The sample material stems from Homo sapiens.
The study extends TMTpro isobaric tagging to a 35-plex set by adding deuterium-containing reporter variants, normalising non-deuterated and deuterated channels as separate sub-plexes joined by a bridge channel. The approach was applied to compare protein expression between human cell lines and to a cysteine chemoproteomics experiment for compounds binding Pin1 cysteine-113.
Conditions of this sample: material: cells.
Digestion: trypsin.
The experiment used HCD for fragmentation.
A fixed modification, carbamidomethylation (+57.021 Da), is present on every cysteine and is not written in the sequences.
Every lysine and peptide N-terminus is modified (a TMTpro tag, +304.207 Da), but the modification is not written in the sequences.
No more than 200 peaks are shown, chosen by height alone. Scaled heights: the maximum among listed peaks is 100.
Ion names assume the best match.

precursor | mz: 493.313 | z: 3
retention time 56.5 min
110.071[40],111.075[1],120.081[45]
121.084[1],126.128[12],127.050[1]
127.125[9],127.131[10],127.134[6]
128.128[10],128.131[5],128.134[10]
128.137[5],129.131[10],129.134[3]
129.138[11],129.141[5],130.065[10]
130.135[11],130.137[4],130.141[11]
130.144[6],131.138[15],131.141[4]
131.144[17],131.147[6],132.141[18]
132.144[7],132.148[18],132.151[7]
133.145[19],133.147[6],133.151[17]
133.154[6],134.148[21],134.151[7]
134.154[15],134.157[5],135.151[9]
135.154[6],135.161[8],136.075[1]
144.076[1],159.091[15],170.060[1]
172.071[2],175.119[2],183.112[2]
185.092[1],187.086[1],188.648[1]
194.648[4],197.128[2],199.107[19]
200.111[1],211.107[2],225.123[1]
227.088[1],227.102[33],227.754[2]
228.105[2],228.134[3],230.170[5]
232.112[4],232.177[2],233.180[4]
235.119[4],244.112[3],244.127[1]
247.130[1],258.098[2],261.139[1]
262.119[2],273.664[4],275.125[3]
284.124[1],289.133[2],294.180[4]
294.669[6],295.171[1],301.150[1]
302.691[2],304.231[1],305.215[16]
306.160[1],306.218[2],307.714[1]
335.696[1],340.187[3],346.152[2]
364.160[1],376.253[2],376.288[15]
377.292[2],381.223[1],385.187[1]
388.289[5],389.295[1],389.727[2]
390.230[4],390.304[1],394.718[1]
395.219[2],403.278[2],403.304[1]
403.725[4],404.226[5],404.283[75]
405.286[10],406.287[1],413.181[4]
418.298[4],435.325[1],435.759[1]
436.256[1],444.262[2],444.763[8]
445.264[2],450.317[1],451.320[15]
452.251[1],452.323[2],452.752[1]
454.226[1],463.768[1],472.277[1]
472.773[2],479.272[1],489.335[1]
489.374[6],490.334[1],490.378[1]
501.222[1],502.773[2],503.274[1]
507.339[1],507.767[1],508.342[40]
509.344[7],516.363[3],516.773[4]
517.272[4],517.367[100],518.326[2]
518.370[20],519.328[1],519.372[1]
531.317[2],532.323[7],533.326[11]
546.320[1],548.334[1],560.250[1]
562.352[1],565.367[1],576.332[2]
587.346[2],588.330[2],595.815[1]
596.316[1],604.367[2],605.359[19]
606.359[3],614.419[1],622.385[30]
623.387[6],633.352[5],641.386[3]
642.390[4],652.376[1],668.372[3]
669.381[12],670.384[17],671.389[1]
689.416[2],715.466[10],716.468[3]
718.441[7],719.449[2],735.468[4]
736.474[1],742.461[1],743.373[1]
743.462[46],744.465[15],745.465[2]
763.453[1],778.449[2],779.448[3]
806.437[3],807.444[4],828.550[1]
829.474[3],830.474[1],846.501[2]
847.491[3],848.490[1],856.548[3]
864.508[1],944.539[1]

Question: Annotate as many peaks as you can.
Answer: 451.32 y1, 508.34 y2, 622.39 y3, 735.47 y4, 864.51 y5, 404.28 b1, 517.37 b2, 614.42 b3, 743.46 b4, 856.55 b5, 490.33 y2-H2O, 605.36 y3-NH3, 718.44 y4-NH3, 846.50 y5-H2O, 847.49 y5-NH3, 944.54 y6-NH3, 472.28 y6-H2O 2+, 472.77 y6-NH3 2+, 376.29 a1, 489.37 a2, 715.47 a4, 828.55 a5, 144.08 int. NG-CO, 172.07 int. NG, 199.11 int. PE-CO, 227.10 int. PE, 228.13 int. LN, 340.19 int. IPE, 305.22 whole tag, 126.13 tag reporter, 127.13 tag reporter, 127.13 tag reporter, 127.13 tag reporter, 128.13 tag reporter, 128.13 tag reporter, 128.13 tag reporter, 128.14 tag reporter, 129.13 tag reporter, 129.13 tag reporter, 129.14 tag reporter, 129.14 tag reporter, 130.14 tag reporter, 130.14 tag reporter, 130.14 tag reporter, 130.14 tag reporter, 131.14 tag reporter, 131.14 tag reporter, 131.14 tag reporter, 131.15 tag reporter, 132.14 tag reporter, 132.14 tag reporter, 132.15 tag reporter, 132.15 tag reporter, 133.15 tag reporter, 133.15 tag reporter, 133.15 tag reporter, 133.15 tag reporter, 134.15 tag reporter, 134.15 tag reporter, 134.15 tag reporter, 134.16 tag reporter, 135.15 tag reporter, 135.15 tag reporter, 135.16 tag reporter, 200.11 int. PE-CO iso1, 228.11 int. PE iso1, 306.22 whole tag iso1, 377.29 a1 iso1, 405.29 b1 iso1, 406.29 b1 iso2, 452.32 y1 iso1, 490.38 a2 iso1, 509.34 y2 iso1, 518.37 b2 iso1, 519.37 b2 iso2, 606.36 y3-NH3 iso1, 623.39 y3 iso1, 716.47 a4 iso1, 719.45 y4-NH3 iso1, 736.47 y4 iso1, 744.47 b4 iso1, 745.47 b4 iso2, 848.49 y5-NH3 iso1

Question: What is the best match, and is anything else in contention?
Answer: VIPELNGK [confident, 99%]